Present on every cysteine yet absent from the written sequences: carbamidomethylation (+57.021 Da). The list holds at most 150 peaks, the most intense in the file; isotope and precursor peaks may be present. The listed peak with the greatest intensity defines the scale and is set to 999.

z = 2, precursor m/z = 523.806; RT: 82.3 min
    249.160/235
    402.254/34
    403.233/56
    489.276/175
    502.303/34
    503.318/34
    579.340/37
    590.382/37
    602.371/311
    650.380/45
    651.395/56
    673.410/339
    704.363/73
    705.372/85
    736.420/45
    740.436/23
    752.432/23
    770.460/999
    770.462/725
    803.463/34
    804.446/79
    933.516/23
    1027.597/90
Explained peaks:
mz,ion
249.160,a2
402.254,y3
489.276,y4
602.371,y5
673.410,y6
752.432,y7-H2O
770.460,y7
933.516,y8
Possible sequences:
1) LYPALSNIR [0.99]
Calculated monoisotopic mass: 1045.5920 Da; Bonds covered: 6 of 8; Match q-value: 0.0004; Measured neutral mass: 1045.597 Da; Residues whose order the peaks leave open: N7-R9

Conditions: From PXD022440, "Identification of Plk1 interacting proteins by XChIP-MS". Sampled organism(s): Xenopus laevis. Conditions of this sample: material: chromatin immunoprecipitate from sperm nuclei replicated in egg extract; extract: formaldehyde cross-linked chromatin immunoprecipitation, in-gel tryptic digest. Enzymatic digestion was performed using trypsin. MS instrument: TripleTOF 4600.